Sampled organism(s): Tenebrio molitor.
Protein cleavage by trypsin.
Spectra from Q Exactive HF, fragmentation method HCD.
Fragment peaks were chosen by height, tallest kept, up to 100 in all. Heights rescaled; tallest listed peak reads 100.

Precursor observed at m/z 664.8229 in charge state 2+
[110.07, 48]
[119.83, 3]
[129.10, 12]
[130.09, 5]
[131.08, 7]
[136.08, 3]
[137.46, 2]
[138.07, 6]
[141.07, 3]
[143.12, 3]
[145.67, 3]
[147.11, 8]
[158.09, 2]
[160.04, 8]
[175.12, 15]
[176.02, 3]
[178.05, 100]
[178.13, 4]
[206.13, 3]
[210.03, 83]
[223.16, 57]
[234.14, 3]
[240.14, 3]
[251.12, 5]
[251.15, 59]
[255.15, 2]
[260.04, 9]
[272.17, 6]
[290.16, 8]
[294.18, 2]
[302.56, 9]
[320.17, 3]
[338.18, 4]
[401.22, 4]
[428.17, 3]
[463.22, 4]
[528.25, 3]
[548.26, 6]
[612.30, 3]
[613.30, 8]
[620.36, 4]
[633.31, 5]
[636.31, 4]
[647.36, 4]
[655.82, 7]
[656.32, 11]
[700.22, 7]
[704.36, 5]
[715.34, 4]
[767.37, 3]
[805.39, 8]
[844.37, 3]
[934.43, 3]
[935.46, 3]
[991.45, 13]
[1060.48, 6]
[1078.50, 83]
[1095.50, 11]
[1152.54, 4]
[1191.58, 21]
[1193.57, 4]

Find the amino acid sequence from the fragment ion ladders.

Precursor (2+) at m/z 664.8229: neutral mass 1327.631 Da.

For the y series, read from the C-terminus and start from water plus a proton (19.018):
y1 175.12: +156.10 = R
y? 633.31: +458.19 = a gap that this step does not resolve
y? 704.36: +71.05 = A
y? 805.39: +101.03 = T
y? 934.43: +129.04 = E
y? 991.45: +57.02 = G
y? 1078.50: +87.05 = S
y? 1191.58: +113.08 = L/I
Remaining mass between the last y ion and MH+: 137.06 = H

b series read N-terminus first; origin at a proton (1.007):
b2 251.15: +250.14 = a gap (could be H + L/I, in either order)
b3 338.18: +87.03 = S
b? 767.37: +429.19 = a gap that this step does not resolve

Given the precursor mass, the b ion at 767.37 and the y ion at 633.31 break bonds that are 71.03 apart: A
Given the precursor mass, the b ion at 767.37 and the y ion at 175.12 break bonds that are 387.16 apart: a gap that this step does not resolve

Partial sequence: HLSGETAA{387.16}R. Read L as L or I.

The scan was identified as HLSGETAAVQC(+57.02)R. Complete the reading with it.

387.16: VQC(+57.02), 387.158 by calculation
Whole peptide: calculated 1327.630 Da, measured 1327.631.

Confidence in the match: 99%
Fragment annotation: y1 175.12; y5 633.31; y6 704.36; y7 805.39; y8 934.43; y9 991.45; y10 1078.50; y11 1191.58; b2 251.15; b3 338.18; b8 767.37; y1-NH3 158.09; y10-H2O 1060.48; b3-H2O 320.17; a2 223.16; precursor-H2O++ 655.82; precursor-NH3++ 656.32; imm H 110.07